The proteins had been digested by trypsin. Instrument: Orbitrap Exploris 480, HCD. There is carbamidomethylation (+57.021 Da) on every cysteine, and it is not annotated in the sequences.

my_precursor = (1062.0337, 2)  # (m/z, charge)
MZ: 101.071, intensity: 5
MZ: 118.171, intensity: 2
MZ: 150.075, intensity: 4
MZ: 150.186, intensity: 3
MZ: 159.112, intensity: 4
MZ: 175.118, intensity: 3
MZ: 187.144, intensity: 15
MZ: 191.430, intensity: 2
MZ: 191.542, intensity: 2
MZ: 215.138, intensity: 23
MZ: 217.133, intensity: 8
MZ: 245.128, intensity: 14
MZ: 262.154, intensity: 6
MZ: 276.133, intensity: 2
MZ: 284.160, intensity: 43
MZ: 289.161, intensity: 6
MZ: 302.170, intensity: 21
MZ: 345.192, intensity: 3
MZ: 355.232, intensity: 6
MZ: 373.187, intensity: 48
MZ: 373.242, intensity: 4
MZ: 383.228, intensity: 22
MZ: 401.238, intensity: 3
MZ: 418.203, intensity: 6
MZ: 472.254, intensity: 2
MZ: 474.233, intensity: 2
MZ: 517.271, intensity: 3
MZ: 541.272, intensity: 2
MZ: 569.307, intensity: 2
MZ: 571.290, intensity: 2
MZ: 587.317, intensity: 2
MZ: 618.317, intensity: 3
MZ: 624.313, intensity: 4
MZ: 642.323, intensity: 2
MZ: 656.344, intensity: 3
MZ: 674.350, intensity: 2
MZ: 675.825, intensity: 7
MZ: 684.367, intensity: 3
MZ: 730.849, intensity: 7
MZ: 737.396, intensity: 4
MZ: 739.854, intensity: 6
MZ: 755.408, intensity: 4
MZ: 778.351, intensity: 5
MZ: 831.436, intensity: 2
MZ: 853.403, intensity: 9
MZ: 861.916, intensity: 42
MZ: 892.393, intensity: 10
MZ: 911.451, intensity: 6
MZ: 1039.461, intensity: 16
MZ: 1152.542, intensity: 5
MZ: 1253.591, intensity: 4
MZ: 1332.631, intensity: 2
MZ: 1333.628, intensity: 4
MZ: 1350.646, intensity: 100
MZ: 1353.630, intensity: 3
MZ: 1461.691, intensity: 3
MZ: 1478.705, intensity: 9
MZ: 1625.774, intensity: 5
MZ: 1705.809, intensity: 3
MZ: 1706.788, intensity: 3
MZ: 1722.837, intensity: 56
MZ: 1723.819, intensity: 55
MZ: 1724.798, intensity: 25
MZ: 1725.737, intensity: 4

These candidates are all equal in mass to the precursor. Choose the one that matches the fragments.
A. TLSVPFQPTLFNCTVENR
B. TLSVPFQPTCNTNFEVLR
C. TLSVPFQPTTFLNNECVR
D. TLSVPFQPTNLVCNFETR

Choice A, TLSVPFQPTLFNCTVENR. Per candidate, the matched b and y ions number 21 for A, 14 for B, 14 for C and 14 for D.

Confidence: 0.99
Annotated peaks: imm(Q) at 101.07 | y1 at 175.12 | a2 at 187.14 | b2 at 215.14 | int PF-CO at 217.13 | int PF at 245.13 | int FQ at 276.13 | b3-H2O at 284.16 | y2 at 289.16 | b3 at 302.17 | int PFQ at 373.19 | a4 at 373.24 | b4-H2O at 383.23 | b4 at 401.24 | y3 at 418.20 | int VPFQ at 472.25 | int FQPT at 474.23 | y4 at 517.27 | int PFQPT at 571.29 | y5 at 618.32 | y11²⁺ at 675.83 | int PFQPTL at 684.37 | y12-H2O²⁺ at 730.85 | y12²⁺ at 739.85 | b7-H2O at 755.41 | y6 at 778.35 | y14-NH3²⁺ at 853.40 | y14²⁺ at 861.92 | y7 at 892.39 | y15²⁺ at 911.45 | y8 at 1039.46 | y9 at 1152.54 | y10 at 1253.59 | y11-H2O at 1332.63 | y11-NH3 at 1333.63 | y11 at 1350.65 | y12 at 1478.71 | y13 at 1625.77 | y14-NH3 at 1705.81 | y14 at 1722.84